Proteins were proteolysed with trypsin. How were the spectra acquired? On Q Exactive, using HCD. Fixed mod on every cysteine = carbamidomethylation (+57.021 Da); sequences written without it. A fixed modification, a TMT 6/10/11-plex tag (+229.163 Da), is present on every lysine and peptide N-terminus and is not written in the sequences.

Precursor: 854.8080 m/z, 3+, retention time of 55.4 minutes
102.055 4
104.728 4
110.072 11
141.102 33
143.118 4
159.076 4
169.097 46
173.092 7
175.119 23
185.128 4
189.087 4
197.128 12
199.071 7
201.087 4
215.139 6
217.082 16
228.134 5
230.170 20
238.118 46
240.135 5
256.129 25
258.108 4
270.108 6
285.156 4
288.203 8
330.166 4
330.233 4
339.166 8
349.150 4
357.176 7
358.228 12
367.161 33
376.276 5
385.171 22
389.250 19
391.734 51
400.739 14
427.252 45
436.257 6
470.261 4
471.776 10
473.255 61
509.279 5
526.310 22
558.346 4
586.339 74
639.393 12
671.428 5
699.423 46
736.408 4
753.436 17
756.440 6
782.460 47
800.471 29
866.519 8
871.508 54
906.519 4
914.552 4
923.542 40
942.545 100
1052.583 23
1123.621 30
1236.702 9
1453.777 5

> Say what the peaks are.
175.119 = y1 +R | 288.203 = y2 +I | 389.250 = y3 +T | 526.310 = y4 +H | 639.393 = y5 +L | 753.436 = y6 +N | 866.519 = y7 +L | 923.542 = y8 +G | 1052.583 = y9 +E | 1123.621 = y10 +A | 1236.702 = y11 +I | 358.228 = b1 +Q | 473.255 = b2 +D | 586.339 = b3 +L | 699.423 = b4 +L | 800.471 = b5 +T | 871.508 = b6 +A | 942.545 = b7 +A | 509.279 = y4-NH3 | 736.408 = y6-NH3 | 906.519 = y8-NH3 | 782.460 = b5-H2O | 330.233 = a1 | 558.346 = a3 | 671.428 = a4 | 914.552 = a7 | 141.102 = int(AP-CO) | 159.076 = int(AS) | 169.097 = int(AP) | 173.092 = int(TA) | 185.128 = int(IA) | 189.087 = int(SE-CO) | 197.128 = int(LT-H2O) | 199.071 = int(SE-H2O) | 201.087 = int(AE) | 215.139 = int(LT) | 217.082 = int(SE) | 228.134 = int(LN) | 238.118 = int(PAS-H2O) | 240.135 = int(AAP) | 256.129 = int(PAS) | 258.108 = int(AEG) | 285.156 = int(GLN) | 330.166 = int(SEI) | 385.171 = int(PASE) | 102.055 = imm. E | 110.072 = imm. H | 230.170 = intact tag

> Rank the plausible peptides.
QDLLTAAPASEIAEGLNLHTIR, probability 99%

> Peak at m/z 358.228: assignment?
mz=358.228; ion=b1; description=the first residue (Q), charge 1+